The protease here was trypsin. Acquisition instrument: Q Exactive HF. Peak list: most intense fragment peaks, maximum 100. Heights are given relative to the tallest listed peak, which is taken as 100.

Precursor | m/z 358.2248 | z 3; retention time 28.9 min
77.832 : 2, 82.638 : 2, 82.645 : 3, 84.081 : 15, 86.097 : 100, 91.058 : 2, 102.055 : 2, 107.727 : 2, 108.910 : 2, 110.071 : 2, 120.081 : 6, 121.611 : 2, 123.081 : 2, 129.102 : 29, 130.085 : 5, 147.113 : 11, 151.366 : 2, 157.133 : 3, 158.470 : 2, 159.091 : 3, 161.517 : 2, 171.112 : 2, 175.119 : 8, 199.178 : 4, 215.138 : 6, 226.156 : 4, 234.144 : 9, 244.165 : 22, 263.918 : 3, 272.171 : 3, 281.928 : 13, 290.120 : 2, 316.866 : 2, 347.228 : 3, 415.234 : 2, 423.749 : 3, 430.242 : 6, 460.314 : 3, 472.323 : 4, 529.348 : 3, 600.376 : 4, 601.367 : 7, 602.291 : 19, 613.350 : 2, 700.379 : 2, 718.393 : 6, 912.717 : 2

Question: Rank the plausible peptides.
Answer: LLKEELLSK
How sure: 99%
Competing matches: none in contention

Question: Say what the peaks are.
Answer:
- imm K-NH3, 84.081
- imm L/I, 86.097
- imm E, 102.055
- y1-H2O, 129.102
- y1-NH3, 130.085
- y1, 147.113
- a2, 199.178
- y2, 234.144
- y3, 347.228
- y7-NH3++, 415.234
- y7++, 423.749
- y4, 460.314
- b5, 613.350
- y6-H2O, 700.379
- y6, 718.393

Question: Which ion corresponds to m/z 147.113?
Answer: The ion y1 gives the peak at m/z 147.113; it corresponds to the last residue (K), charge 1+.